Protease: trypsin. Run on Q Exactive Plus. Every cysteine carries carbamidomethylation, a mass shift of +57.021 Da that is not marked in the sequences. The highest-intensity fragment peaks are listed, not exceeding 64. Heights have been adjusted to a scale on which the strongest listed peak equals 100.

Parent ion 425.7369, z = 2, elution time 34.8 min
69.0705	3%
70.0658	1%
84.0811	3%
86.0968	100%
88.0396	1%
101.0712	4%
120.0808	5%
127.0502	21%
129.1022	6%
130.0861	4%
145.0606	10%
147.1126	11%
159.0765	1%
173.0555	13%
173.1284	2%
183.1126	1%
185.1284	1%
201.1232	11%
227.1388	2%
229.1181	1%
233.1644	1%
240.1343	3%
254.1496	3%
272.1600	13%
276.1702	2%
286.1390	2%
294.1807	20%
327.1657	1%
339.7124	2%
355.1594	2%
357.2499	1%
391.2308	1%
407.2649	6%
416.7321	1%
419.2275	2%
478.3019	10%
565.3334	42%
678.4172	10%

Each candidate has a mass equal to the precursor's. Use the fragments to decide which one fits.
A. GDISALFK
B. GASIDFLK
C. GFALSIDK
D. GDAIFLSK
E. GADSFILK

A (GDISALFK). b and y ions with a match: 9 for A, 2 for B, 1 for C, 4 for D and 1 for E.

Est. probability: 99%
Fragment ions:
imm. K-NH3	84.08
imm. L/I	86.10
imm. D	88.04
imm. F	120.08
y_1-H2O	129.10
y_1-NH3	130.09
a_2	145.06
y_1	147.11
int. SA	159.08
b_2	173.06
int. IS-CO	173.13
int. IS-H2O	183.11
int. AL	185.13
int. IS	201.12
int. DI	229.12
int. ISA-H2O	254.15
int. ISA	272.16
y_2-H2O	276.17
b_3	286.14
y_2	294.18
y_6 2+	339.71
b_4-H2O	355.16
y_3	407.26
precursor-H2O 2+	416.73
int. SALF	419.23
y_4	478.30
y_5	565.33
y_6	678.42